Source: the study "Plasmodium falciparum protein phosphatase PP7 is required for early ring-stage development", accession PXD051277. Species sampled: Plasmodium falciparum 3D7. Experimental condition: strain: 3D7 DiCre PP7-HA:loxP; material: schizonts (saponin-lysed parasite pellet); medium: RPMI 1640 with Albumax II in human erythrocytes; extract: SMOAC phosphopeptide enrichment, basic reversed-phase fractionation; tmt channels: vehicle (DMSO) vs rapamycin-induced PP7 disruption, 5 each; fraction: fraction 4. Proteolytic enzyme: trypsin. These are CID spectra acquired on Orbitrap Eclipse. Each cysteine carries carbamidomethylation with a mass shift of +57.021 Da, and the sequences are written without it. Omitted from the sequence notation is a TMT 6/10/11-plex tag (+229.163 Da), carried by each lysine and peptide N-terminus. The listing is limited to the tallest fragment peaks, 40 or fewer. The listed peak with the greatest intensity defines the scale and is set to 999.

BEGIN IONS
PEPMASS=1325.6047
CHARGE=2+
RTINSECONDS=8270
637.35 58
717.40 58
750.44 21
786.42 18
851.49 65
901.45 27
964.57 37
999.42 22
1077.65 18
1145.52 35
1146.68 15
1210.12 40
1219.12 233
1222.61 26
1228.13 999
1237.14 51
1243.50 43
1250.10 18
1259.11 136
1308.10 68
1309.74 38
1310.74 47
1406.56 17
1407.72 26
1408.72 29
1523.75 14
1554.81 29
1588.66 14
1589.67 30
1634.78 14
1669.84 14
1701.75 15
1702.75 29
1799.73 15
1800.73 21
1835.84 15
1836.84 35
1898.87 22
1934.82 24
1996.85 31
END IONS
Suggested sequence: STLADS(+79.97)DEDYS(+79.97)IITLCTK (0.99)
Chemical formula: C101[13C]8H180N22[15N]2O45P2S | Calculated mass: 2649.1939 Da | Matched intensity: 28% | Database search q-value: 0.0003 | Source protein: Calcium-dependent protein kinase 5 (CDPK5, A0A5K1K8H0) | Taxon: Plasmodium falciparum | Precursor neutral mass: 2649.195 Da
Peak identities:
y(3) 637.35
b(5) 717.40
y(4) 750.44
b(6)-H3PO4 786.42
y(5) 851.49
b(7)-H3PO4 901.45
y(6) 964.57
b(7) 999.42
y(7) 1077.65
b(9)-H3PO4 1145.52
y(8)-H3PO4 1146.68
b(9) 1243.50
y(9)-H3PO4 1309.74
y(9)-H3PO4 isotope 1310.74
b(10) 1406.56
y(9) 1407.72
y(9) isotope 1408.72
b(12)-H3PO4 1588.66
b(13)-H3PO4 1701.75
b(13)-H3PO4 isotope 1702.75
b(13) 1799.73
b(13) isotope 1800.73
y(13)-H3PO4 1835.84